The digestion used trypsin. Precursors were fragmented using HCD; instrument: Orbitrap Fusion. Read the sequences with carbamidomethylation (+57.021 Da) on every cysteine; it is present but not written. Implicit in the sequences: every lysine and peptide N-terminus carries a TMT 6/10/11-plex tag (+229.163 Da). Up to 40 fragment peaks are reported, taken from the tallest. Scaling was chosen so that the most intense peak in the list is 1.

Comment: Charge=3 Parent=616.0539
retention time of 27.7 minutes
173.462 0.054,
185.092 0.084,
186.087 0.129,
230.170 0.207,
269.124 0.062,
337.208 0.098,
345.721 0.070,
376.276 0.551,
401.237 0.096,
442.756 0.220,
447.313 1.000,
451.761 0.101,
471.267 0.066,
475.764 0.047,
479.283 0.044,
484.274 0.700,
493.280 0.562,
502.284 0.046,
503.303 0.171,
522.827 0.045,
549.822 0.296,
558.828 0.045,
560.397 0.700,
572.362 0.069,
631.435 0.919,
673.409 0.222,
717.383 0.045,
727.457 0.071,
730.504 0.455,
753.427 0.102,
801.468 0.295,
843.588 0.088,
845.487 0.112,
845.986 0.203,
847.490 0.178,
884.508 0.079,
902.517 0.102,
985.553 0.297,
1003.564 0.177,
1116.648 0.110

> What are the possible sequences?
ATTIGQTTLVAIAK [99%]

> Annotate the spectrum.
447.313 [y2] | 631.435 [y4] | 560.397 [y3] | 376.276 [y1] | 730.504 [y5] | 985.553 [b8-H2O] | 801.468 [b6] | 673.409 [b5] | 230.170 [intact tag] | 1003.564 [b8] | 503.303 [b3] | 186.087 [internal GQ] | 1116.648 [b9] | 902.517 [b7] | 843.588 [y6] | 884.508 [b7-H2O]

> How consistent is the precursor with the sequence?
Theoretical m/z 616.0520; mass error +3.1 ppm.